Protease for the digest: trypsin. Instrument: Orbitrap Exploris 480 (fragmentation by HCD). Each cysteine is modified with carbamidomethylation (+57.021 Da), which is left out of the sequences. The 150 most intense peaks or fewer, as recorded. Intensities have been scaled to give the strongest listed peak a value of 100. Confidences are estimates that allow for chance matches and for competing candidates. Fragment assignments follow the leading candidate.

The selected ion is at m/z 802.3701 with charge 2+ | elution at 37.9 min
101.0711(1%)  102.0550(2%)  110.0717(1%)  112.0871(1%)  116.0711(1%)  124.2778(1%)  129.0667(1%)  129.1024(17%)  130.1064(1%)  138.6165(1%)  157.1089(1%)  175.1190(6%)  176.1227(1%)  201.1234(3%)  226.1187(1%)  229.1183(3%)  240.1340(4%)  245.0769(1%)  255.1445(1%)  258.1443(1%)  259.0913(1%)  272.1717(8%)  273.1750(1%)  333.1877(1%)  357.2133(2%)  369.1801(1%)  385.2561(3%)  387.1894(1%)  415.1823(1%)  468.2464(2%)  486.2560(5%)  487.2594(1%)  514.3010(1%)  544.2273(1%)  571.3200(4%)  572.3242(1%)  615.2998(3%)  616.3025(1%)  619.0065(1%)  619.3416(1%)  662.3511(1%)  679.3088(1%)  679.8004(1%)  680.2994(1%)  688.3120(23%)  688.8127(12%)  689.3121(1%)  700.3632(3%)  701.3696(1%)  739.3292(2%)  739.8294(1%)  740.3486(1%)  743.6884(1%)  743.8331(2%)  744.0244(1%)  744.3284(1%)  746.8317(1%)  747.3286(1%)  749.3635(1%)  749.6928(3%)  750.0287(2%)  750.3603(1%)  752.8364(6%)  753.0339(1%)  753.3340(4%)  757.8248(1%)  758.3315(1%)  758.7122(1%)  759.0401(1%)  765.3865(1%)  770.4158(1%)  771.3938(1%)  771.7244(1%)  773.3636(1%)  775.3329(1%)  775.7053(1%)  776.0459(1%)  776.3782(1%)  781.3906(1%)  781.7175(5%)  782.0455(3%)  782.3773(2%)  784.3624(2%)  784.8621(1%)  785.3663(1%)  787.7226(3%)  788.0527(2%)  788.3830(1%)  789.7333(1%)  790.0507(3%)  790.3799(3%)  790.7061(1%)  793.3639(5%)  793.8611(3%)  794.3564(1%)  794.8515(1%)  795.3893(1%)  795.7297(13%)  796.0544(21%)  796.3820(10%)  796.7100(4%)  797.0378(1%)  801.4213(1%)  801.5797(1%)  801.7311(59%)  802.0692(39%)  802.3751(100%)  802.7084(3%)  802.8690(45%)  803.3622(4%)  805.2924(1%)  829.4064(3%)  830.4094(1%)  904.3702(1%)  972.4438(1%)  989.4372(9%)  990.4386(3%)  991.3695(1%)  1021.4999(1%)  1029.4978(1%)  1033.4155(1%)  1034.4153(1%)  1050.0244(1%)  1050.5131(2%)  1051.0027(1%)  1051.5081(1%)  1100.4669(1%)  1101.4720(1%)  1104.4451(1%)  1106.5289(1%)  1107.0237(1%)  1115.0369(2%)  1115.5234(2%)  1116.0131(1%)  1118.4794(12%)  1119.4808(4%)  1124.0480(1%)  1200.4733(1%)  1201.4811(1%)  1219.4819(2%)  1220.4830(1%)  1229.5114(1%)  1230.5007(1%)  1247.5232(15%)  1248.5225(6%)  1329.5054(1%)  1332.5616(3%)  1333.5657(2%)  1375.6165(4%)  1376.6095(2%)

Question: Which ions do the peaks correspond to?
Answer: 175.12 is y(1) +R, 272.17 is y(2) +P, 385.26 is y(3) +I, 514.30 is y(4) +E, 571.32 is y(5) +G, 700.36 is y(6) +E, 829.41 is y(7) +E, 989.44 is y(8) +C, 1118.48 is y(9) +E, 1247.52 is y(10) +E, 1375.62 is y(11) +K, 688.31 is y(11)^2, 752.84 is y(12)^2 +E, 229.12 is b(2) +VE, 357.21 is b(3) +K, 486.26 is b(4) +E, 615.30 is b(5) +E, 775.33 is b(6) +C, 904.37 is b(7) +E, 1033.42 is b(8) +E, 1219.48 is b(10) +GE, 1332.56 is b(11) +I, 157.11 is y(1)-H2O, 255.14 is y(2)-NH3, 1100.47 is y(9)-H2O, 1229.51 is y(10)-H2O, 679.31 is y(11)-H2O^2, 679.80 is y(11)-NH3^2, 743.83 is y(12)-H2O^2, 468.25 is b(4)-H2O, 201.12 is a(2), 793.36 is parent-H2O^2, 240.13 is EK-H2O internal, 258.14 is EK internal, 259.09 is EE internal, 369.18 is EKE-H2O internal, 387.19 is EKE internal, 102.06 is imm(E), 112.09 is imm(R-NH3), 176.12 is y(1) 13C, 273.18 is y(2) 13C, 487.26 is b(4) 13C, 572.32 is y(5) 13C, 616.30 is b(5) 13C, 680.30 is y(11)-NH3^2 13C, 688.81 is y(11)^2 13C, 689.31 is y(11)^2 13C2, 701.37 is y(6) 13C, 744.33 is y(12)-H2O^2 13C, 753.33 is y(12)^2 13C, 793.86 is parent-H2O^2 13C, 794.36 is parent-H2O^2 13C2, 794.85 is parent-H2O^2 13C3, 830.41 is y(7) 13C, 990.44 is y(8) 13C, 1034.42 is b(8) 13C, 1101.47 is y(9)-H2O 13C, 1119.48 is y(9) 13C, 1220.48 is b(10) 13C, 1248.52 is y(10) 13C, 1333.57 is b(11) 13C, 1376.61 is y(11) 13C

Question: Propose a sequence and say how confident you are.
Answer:
1. VEKEECEEGEIPR (near certain, 99%)

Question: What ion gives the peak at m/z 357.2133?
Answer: m/z 357.2133 represents b(3), namely the first 3 residues (VEK), charge 1+.

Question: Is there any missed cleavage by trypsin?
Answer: Uncut after K3; total 1.

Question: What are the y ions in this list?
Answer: y1, y2, y3, y4, y5, y6, y7, y8, y9, y10, y11 and y12.